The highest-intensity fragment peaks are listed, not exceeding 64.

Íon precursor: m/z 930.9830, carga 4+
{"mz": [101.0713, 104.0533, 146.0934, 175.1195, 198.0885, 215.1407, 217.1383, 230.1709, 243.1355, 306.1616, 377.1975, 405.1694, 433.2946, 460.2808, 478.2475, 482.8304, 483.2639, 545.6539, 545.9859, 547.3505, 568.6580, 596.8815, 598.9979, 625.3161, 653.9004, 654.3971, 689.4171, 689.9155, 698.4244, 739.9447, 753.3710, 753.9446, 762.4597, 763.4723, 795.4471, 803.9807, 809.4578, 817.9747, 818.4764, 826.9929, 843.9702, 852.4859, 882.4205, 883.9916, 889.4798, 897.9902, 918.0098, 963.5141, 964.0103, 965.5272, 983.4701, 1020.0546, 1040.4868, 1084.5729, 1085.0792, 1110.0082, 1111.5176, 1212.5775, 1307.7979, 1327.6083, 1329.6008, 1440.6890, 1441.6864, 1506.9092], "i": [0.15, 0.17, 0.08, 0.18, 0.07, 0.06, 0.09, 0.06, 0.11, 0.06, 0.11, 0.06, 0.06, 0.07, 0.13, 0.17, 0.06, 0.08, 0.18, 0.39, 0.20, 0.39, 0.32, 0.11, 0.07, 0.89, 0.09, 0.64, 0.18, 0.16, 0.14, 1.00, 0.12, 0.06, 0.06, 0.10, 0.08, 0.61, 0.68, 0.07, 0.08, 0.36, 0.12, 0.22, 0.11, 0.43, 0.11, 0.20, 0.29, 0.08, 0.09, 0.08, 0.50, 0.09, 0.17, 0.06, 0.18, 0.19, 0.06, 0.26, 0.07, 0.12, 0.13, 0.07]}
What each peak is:
* 101.0713 = imm(Q)
* 104.0533 = imm(M)
* 175.1195 = y1
* 215.1407 = LE-CO internal
* 243.1355 = LE internal
* 306.1616 = y2
* 377.1975 = y3
* 433.2946 = b2++
* 478.2475 = y4
* 482.8304 = b3++
* 547.3505 = b4++
* 596.8815 = b5++
* 625.3161 = y5
* 654.3971 = b6++
* 689.9155 = b7++
* 753.3710 = y6
* 753.9446 = b8++
* 809.4578 = b9-NH3++
* 817.9747 = b9++
* 818.4764 = b9++ 13C
* 882.4205 = y7
* 889.4798 = b10-NH3++
* 897.9902 = b10++
* 963.5141 = b11++
* 964.0103 = b11++ 13C
* 983.4701 = y8
* 1020.0546 = b12++
* 1040.4868 = y9
* 1084.5729 = b13++
* 1085.0792 = b13++ 13C
* 1111.5176 = y10
* 1212.5775 = y11
* 1307.7979 = b6
* 1327.6083 = y12
* 1440.6890 = y13
* 1441.6864 = y13 13C
Sequence: [TMTpro]-K[TMTpro]QVEVDAQQC[Carbamidomethyl]MLEILDTAGTEQFTAMR
Conf.: 99%
Close rivals: nothing close
Mods: a TMTpro tag on the N-terminus, a TMTpro tag on K1 and carbamidomethylation on C10 | Molecular formula: C146[13C]14H264N38[15N]4O52S3 | Monoisotopic mass: 3719.8818 Da | Error: +5.7 ppm | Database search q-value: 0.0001 | Taxon: Mus musculus | Order taken from the database: K1-Q2

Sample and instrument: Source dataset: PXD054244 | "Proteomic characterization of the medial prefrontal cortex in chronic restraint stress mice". Organism(s): Mus musculus. The sample: material: medial prefrontal cortex. Digestion protease: trypsin. The instrument in this experiment was Orbitrap Fusion Lumos.